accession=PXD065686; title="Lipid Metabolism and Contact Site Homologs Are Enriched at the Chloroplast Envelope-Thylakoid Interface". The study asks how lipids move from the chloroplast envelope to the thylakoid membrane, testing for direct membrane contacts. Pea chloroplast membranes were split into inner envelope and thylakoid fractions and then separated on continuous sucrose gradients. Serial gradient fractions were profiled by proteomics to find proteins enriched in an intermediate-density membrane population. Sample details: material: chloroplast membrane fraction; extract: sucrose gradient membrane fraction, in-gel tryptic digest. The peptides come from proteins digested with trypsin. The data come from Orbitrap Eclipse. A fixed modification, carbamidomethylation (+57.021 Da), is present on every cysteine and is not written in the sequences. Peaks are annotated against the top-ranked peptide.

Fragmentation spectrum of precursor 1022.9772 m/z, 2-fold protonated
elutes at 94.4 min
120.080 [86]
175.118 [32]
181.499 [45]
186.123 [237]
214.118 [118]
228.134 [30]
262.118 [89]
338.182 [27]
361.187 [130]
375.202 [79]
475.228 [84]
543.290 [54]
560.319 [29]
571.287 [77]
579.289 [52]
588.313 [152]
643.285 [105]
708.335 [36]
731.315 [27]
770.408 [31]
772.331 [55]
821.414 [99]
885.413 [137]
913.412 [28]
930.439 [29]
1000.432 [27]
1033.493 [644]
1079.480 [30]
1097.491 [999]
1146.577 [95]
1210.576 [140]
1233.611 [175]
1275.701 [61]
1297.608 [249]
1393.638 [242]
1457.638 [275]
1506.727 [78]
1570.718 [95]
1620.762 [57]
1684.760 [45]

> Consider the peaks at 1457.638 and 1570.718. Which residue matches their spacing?
Difference 113.080, in line with leucine or isoleucine (L/I) (residue mass 113.084).

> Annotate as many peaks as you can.
175.118 [y(1)], 338.182 [y(2)], 643.285 [y(5)], 772.331 [y(6)], 885.413 [y(7)], 1000.432 [y(8)], 1097.491 [y(9)], 1210.576 [y(10)], 1297.608 [y(11)], 1457.638 [y(12)], 1570.718 [y(13)], 1684.760 [y(14)], 214.118 [b(2)], 361.187 [b(3)], 475.228 [b(4)], 588.313 [b(5)], 579.289 [y(5)-CH4SO], 708.335 [y(6)-CH4SO], 821.414 [y(7)-CH4SO], 1033.493 [y(9)-CH4SO], 1079.480 [y(9)-H2O], 1146.577 [y(10)-CH4SO], 1233.611 [y(11)-CH4SO], 1393.638 [y(12)-CH4SO], 1506.727 [y(13)-CH4SO], 1620.762 [y(14)-CH4SO], 571.287 [b(5)-NH3], 731.315 [b(6)-NH3], 186.123 [a(2)], 560.319 [a(5)], 228.134 [internal NL], 262.118 [internal FN], 375.202 [internal FNL], 120.080 [imm(F)]

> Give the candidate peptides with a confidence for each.
NVFNLCSLPDLEGM(ox)TYR 0.99

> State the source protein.
RCK N-terminal domain-containing protein (KIW84_063574, A0A9D4W978, Pisum sativum), residues 467 to 483.

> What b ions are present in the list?
b2, b3, b4 and b5.

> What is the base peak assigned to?
That's y(9) at m/z 1097.491, in other words the last 9 residues (PDLEGMTYR), charge 1+.

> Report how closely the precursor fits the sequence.
Compared with the calculated m/z (1022.9770), the error amounts to +0.2 ppm.